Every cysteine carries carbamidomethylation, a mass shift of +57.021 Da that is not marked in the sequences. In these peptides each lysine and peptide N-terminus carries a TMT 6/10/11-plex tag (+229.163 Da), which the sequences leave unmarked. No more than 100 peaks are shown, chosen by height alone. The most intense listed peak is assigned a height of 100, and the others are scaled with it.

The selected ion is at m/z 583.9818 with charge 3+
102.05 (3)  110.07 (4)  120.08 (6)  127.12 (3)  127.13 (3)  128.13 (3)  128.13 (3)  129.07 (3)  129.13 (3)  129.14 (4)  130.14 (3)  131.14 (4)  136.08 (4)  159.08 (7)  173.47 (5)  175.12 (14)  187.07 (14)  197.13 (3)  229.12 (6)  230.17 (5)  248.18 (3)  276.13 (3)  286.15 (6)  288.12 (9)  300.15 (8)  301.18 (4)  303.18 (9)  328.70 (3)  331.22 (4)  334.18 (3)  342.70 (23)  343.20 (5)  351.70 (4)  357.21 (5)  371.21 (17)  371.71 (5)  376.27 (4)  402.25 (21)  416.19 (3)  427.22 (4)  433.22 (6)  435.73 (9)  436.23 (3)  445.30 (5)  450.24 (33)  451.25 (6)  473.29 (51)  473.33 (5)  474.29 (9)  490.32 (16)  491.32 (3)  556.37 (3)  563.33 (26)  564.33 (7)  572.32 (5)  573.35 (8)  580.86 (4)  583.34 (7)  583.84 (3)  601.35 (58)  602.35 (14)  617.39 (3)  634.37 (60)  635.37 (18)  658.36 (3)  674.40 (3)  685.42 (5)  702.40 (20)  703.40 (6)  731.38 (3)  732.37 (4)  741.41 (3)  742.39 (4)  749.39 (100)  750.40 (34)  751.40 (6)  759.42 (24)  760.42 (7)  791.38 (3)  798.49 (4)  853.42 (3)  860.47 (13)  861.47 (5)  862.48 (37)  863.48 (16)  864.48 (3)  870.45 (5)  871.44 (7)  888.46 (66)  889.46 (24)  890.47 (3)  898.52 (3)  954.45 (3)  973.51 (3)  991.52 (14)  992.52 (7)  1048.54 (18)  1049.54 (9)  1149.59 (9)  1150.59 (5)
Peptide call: TAAQTGEIDALFQR (prob. 0.99)
Modifications: only the fixed ones | Formula: C73[13C]4H125N20[15N]O25 | Precursor mass error: -1.4 ppm | Intensity explained: 83% | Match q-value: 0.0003 | Protein's organism: Chaetomium thermophilum
Assignments:
102.05 imm E
120.08 imm F
127.12 reporter ion
127.13 reporter ion
128.13 reporter ion
128.13 reporter ion
129.13 reporter ion
129.14 reporter ion
130.14 reporter ion
131.14 reporter ion
159.08 internal TG
175.12 y1
187.07 internal GE
229.12 internal ID
230.17 cleaved tag
276.13 internal FQ
286.15 y2-NH3
288.12 internal TGE
300.15 internal GEI
303.18 y2
331.22 b1
402.25 b2
433.22 y3-NH3
445.30 a3
450.24 y3
451.25 y3 M+1
473.29 b3
474.29 b3 M+1
563.33 y4
564.33 y4 M+1
573.35 a4
601.35 b4
602.35 b4 M+1
634.37 y5
635.37 y5 M+1
674.40 a5
702.40 b5
703.40 b5 M+1
731.38 y6-H2O
732.37 y6-NH3
741.41 b6-H2O
742.39 b6-NH3
749.39 y6
750.40 y6 M+1
751.40 y6 M+2
759.42 b6
760.42 b6 M+1
860.47 a7
861.47 a7 M+1
862.48 y7
863.48 y7 M+1
864.48 y7 M+2
870.45 b7-H2O
871.44 b7-NH3
888.46 b7
889.46 b7 M+1
890.47 b7 M+2
973.51 y8-H2O
991.52 y8
992.52 y8 M+1
1048.54 y9
1049.54 y9 M+1
1149.59 y10
1150.59 y10 M+1

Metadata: Species sampled: Thermochaetoides thermophila. Recorded for this sample: strain: CGMCC 3.17990; material: mycelium; medium: CCM medium; time: 3 days growth; temperature: 30, 50 and 55 °C mixed in one TMT set; fraction: 18. Proteins were subjected to digestion with trypsin. Instrument: Q Exactive Plus (fragmentation by HCD).